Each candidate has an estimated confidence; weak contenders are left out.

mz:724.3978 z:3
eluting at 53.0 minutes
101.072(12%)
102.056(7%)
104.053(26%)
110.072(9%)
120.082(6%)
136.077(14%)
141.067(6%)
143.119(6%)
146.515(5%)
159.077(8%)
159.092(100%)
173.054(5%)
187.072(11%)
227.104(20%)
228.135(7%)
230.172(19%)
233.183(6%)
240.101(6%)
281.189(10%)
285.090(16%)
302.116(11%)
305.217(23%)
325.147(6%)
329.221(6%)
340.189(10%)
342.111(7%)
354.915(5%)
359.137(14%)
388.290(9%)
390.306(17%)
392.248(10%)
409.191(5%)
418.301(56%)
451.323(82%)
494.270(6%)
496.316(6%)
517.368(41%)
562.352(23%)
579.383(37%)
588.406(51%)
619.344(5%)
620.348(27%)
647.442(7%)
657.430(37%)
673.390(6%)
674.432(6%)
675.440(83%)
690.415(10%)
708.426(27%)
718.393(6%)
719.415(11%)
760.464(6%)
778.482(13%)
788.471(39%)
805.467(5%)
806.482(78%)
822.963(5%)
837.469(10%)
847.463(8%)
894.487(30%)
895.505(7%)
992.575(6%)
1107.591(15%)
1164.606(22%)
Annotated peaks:
Q immonium	101.072
E immonium	102.056
M immonium	104.053
int(AS-18)	141.067
int(AS)	159.077
W immonium	159.092
int(GE)	187.072
int(GLG)	228.135
int(WD)	302.116
tag ion	305.217
int(WDG)	359.137
a1	390.306
b1	418.301
y1	451.323
b2	517.368
y2-17	562.352
y2	579.383
b3	588.406
a4	647.442
b4-18	657.430
b4	675.440
y3-18	690.415
y3	708.426
parent-18^3	718.393
a5	778.482
b5-18	788.471
b5	806.482
y4	837.469
y5	894.487
b7	1107.591
b8	1164.606
Possible peptides: {"(tmtpro)-IVASMWDGLGEEQK(tmtpro)": "high"}
Modifications: a TMTpro tag on the N-terminus and a TMTpro tag on K14
Formula: C84[13C]14H157N19[15N]4O29S
Precursor mass error: +5.8 ppm
Source protein: Thymocyte selection-associated high mobility group box protein TOX (Tox, Q66JW3)
Position in protein: 294-307
Species: Mus musculus
Observed mass: 2170.172 Da

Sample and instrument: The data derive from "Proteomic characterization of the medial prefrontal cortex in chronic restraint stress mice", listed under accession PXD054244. The sample was sourced from Mus musculus. Experimental condition: material: medial prefrontal cortex. The digestion used trypsin. Acquired on Orbitrap Fusion Lumos.